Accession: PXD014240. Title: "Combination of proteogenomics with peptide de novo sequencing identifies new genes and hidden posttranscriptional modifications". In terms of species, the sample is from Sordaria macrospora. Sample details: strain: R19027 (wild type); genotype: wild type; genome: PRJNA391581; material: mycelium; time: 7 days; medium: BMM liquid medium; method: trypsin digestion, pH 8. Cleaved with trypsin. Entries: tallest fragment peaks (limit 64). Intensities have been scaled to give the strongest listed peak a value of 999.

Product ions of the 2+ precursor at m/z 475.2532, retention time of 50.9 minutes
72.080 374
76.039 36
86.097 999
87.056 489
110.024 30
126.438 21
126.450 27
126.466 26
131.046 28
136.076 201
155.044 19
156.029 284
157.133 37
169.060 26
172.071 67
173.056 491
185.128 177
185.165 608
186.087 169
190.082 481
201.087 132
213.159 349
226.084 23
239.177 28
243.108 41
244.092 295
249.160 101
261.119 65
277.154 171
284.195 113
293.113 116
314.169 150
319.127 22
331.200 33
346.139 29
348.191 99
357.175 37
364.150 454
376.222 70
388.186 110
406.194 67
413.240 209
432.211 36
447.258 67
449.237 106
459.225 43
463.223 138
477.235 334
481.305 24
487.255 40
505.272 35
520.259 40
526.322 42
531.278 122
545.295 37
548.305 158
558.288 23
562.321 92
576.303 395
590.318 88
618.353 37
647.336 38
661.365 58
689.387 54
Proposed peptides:
1. VLAEYLANG	0.99
Molecular formula: C43H68N10O14
Matched intensity: 82%
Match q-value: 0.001
Protein match: RRM domain-containing protein (SMACR_00702, A0A8S8ZWS9)
Protein positions: 107-115
Organism: Sordaria macrospora
Peptide ends: one end was not made by the enzyme
Ions assigned:
72.080 374 immonium V
76.039 36 y1
86.097 999 immonium L/I
87.056 489 immonium N
110.024 30 ?
126.438 21 ?
126.450 27 ?
126.466 26 ?
131.046 28 ?
136.076 201 immonium Y
155.044 19 ?
156.029 284 ?
157.133 37 internal LA-CO
169.060 26 ?
172.071 67 y2-H2O
173.056 491 y2-NH3
185.128 177 internal LA
185.165 608 a2
186.087 169 internal AN
190.082 481 y2
201.087 132 internal AE
213.159 349 b2
226.084 23 ?
239.177 28 ?
243.108 41 y3-H2O
244.092 295 y3-NH3
249.160 101 internal YL-CO
261.119 65 y3
277.154 171 internal YL
284.195 113 b3
293.113 116 internal EY
314.169 150 internal LAE
319.127 22 ?
331.200 33 ?
346.139 29 internal AEY-H2O
348.191 99 internal YLA
357.175 37 y4-NH3
364.150 454 internal AEY
376.222 70 ?
388.186 110 internal EYL-H2O
406.194 67 internal EYL
413.240 209 b4
432.211 36 ?
447.258 67 ?
449.237 106 ?
459.225 43 ?
463.223 138 ?
477.235 334 internal LAEY
481.305 24 ?
487.255 40 ?
505.272 35 ?
520.259 40 ?
526.322 42 ?
531.278 122 ?
545.295 37 ?
548.305 158 a5
558.288 23 b5-H2O
562.321 92 ?
576.303 395 b5
590.318 88 ?
618.353 37 ?
647.336 38 ?
661.365 58 ?
689.387 54 b6